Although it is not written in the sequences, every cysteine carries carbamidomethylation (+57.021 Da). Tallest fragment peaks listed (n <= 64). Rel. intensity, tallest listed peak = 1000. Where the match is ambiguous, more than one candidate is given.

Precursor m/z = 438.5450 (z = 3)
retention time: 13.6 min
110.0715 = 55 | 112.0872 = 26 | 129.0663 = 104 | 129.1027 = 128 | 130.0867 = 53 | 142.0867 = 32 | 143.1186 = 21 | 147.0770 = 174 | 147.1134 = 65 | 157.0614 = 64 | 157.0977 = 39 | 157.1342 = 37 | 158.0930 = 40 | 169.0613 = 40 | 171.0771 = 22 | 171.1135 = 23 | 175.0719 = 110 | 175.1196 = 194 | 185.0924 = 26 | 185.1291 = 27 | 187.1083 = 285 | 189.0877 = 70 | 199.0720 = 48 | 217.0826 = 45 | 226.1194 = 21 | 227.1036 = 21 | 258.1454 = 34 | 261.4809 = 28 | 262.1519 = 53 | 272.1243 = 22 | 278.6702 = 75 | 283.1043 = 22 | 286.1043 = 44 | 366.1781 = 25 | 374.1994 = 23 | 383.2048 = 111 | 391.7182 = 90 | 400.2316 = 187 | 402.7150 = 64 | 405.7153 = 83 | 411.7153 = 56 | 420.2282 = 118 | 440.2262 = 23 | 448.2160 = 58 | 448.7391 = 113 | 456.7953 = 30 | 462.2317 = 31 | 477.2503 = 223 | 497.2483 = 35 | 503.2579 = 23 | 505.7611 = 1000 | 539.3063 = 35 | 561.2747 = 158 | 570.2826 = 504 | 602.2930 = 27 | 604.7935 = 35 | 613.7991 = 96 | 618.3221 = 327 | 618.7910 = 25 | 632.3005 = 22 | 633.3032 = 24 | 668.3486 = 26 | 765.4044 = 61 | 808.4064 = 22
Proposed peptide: SSEGGGGPERPGAR [0.99]
Mods: none | Elemental formula: C51H84N20O21 | Calculated monoisotopic mass: 1312.6120 Da | Error: +0.9 ppm | Intensity explained: 69% | Bond coverage: 10 of 13 | From protein: Stearoyl-CoA desaturase 5 (SCD5, Q86SK9) | Protein's organism: Homo sapiens | Neutral mass: 1312.613 Da
Ions assigned:
- imm(R-NH3), 112.0872
- int(GA), 129.0663
- a2, 147.0770
- b2-H2O, 157.0614
- y1-NH3, 158.0930
- b2, 175.0719
- y1, 175.1196
- int(SE-CO), 189.0877
- int(SE-H2O), 199.0720
- int(SE), 217.0826
- int(PGA), 226.1194
- int(PE), 227.1036
- y5 2+, 278.6702
- b3-H2O, 286.1043
- y4-NH3, 383.2048
- y7 2+, 391.7182
- y4, 400.2316
- y8-NH3 2+, 411.7153
- y8 2+, 420.2282
- y9-NH3 2+, 440.2262
- y9 2+, 448.7391
- y10 2+, 477.2503
- y11-NH3 2+, 497.2483
- y11 2+, 505.7611
- y5-NH3, 539.3063
- y12-H2O 2+, 561.2747
- y12 2+, 570.2826
- y13-H2O 2+, 604.7935
- y13 2+, 613.7991
- y6-NH3, 668.3486
- y7-NH3, 765.4044

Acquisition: The sample was sourced from Homo sapiens. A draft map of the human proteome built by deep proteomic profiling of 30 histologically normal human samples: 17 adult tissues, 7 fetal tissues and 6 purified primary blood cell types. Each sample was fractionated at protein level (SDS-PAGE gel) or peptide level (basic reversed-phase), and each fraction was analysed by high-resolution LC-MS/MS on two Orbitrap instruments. Experimental condition: clinical group: histologically normal; time: adult; material: spinal cord; extract: SDS-PAGE gel protein fractionation; method: gel fractionation, LTQ Orbitrap Elite; fraction: 17. Note that fragmentation was by HCD.